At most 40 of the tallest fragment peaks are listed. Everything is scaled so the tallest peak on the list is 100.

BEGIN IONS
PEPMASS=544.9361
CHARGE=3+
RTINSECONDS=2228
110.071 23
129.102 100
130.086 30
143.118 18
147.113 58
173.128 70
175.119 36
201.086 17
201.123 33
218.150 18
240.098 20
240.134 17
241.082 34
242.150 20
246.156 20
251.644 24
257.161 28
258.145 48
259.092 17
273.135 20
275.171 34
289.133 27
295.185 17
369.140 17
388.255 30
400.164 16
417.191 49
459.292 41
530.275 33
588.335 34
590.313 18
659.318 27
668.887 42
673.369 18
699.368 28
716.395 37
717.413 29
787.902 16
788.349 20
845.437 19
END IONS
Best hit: C(cam)KQLEEEQQ(deam)ALQK (confidence 98%)
Modifications: carbamidomethylation on C1 and deamidation on Q9
Theoretical neutral mass: 1631.7825 Da
Organism: Homo sapiens
Order not shown by the fragments: C1-K2
Annotated peaks:
* 147.113 = y(1)+
* 275.171 = y(2)+
* 388.255 = y(3)+
* 459.292 = y(4)+
* 588.335 = y(5)+
* 716.395 = y(6)+
* 845.437 = y(7)+
* 289.133 = b(2)+
* 417.191 = b(3)+
* 530.275 = b(4)+
* 659.318 = b(5)+
* 129.102 = y(1)-H2O+
* 130.086 = y(1)-NH3+
* 257.161 = y(2)-H2O+
* 258.145 = y(2)-NH3+
* 699.368 = y(6)-NH3+
* 400.164 = b(3)-NH3+
* 201.086 = internal Q(deam)A
* 241.082 = internal EE-H2O
* 242.150 = internal QL
* 259.092 = internal EE

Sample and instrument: This one is from Homo sapiens. Sample details: clinical group: histologically normal; time: adult; material: gallbladder; extract: basic reversed-phase peptide fractionation; method: basic reversed-phase fractionation, LTQ Orbitrap Elite; fraction: 12. For digestion, trypsin was used. The fragments were produced by HCD.